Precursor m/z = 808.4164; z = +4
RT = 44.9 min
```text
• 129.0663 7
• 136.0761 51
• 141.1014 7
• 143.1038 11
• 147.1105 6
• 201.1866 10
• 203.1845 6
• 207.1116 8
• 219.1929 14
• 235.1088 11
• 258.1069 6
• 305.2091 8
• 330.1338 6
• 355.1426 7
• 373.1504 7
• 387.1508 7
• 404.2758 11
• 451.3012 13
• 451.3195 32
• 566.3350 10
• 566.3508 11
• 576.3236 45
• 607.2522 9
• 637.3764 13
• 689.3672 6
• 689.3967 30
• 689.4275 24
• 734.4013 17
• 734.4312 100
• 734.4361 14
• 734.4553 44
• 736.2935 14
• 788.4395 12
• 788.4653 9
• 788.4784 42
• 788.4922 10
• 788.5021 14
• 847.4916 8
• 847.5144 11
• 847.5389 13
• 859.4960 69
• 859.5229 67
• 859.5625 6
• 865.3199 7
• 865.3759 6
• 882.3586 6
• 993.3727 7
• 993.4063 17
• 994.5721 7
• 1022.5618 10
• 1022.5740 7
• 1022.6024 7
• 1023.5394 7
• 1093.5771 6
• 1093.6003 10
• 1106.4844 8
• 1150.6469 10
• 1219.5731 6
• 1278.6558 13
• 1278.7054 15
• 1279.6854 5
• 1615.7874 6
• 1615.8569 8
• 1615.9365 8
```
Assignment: (+304.21)-VGDLVAYAGQPMGSYAEEQILPADK(+304.21)
How sure: 99%
Modified residues: an iTRAQ 8-plex tag on the N-terminus and an iTRAQ 8-plex tag on K25
Elemental formula: C130[13C]14H228N34[15N]2O45S
Calculated mass: 3229.6790 Da
Bonds covered: 13 of 24
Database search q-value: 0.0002
Precursor neutral mass: 3229.636 Da
Residues the ladder does not order: G2-D3, L4-V5, P11-I20
What each peak is: imm(Y) at 136.0761, tag ion at 305.2091, internal PMGS at 373.1504, internal EEQ at 387.1508, b1 at 404.2758, y1 at 451.3195, y2 at 566.3508, b3 at 576.3236, internal PMGSYA at 607.2522, y3 at 637.3764, y4 at 734.4361, b5 at 788.4784, y5 at 847.5144, b6 at 859.5229, b7 at 1022.5740, b8 at 1093.6003, b9 at 1150.6469, b10 at 1278.7054

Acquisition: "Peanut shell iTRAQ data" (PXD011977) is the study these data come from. The sample was prepared from Arachis hypogaea. Experimental condition: run type: fraction series; material: shell; extract: high-pH reversed-phase peptide fraction; itraq channels: mixed treatment conditions. The peptides come from proteins digested with trypsin. These spectra were measured on TripleTOF 5600.